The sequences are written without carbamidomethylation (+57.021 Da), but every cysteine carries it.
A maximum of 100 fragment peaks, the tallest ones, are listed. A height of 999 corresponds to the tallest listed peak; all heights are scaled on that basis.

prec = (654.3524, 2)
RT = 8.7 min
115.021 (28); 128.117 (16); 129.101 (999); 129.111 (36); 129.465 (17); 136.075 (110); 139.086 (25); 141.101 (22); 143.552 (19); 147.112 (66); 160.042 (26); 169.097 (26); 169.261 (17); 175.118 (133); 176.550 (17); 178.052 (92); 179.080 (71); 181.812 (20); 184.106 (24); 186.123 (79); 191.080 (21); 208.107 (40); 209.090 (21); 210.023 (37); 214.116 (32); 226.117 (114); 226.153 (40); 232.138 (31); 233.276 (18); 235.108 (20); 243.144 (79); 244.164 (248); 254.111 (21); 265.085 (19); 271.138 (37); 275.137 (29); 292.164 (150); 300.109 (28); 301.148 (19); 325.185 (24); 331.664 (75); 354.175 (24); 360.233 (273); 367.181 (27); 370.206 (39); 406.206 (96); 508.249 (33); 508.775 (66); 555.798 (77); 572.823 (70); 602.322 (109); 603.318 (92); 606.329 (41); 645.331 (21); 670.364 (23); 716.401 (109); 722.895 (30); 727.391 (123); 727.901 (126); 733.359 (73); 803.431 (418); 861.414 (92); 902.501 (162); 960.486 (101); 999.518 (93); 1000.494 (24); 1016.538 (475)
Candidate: YKNVSIQDKGR [99%]
PTMs: none; Chemical formula: C56H94N18O18; Mass error: -7.0 ppm; Cleavages seen: 9 of 10; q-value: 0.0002; Protein: Succinate dehydrogenase flavoprotein subunit (dhsA, Q9KZ90); Position in protein: 488-498; Taxon: Streptomyces coelicolor; Order not shown by the fragments: Q7-D8
Labelled peaks: 136.075 imm. Y, 175.118 y1, 186.123 KG internal, 214.116 NV internal, 232.138 y2, 243.144 KN internal, 275.137 b2-NH3, 292.164 b2, 301.148 NVS internal, 360.233 y3, 406.206 b3, 508.775 y9++, 572.823 y10++, 603.318 y5, 716.401 y6, 803.431 y7, 902.501 y8, 999.518 y9-NH3, 1016.538 y9

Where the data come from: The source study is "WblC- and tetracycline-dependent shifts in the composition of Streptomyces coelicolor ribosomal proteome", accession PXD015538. The sample derives from Streptomyces coelicolor A3(2). YEME cultures treated with 0.25 µg/ml tetracycline for 2 h; 70S ribosomes purified by sucrose gradient, urea denatured, reduced, alkylated, trypsin digested, C18 cleaned; nanoLC C18 100 min gradient, Q Exactive HCD, label-free quantification in MaxQuant. Proteolytic enzyme: trypsin. MS instrument: Q Exactive | fragmentation: HCD.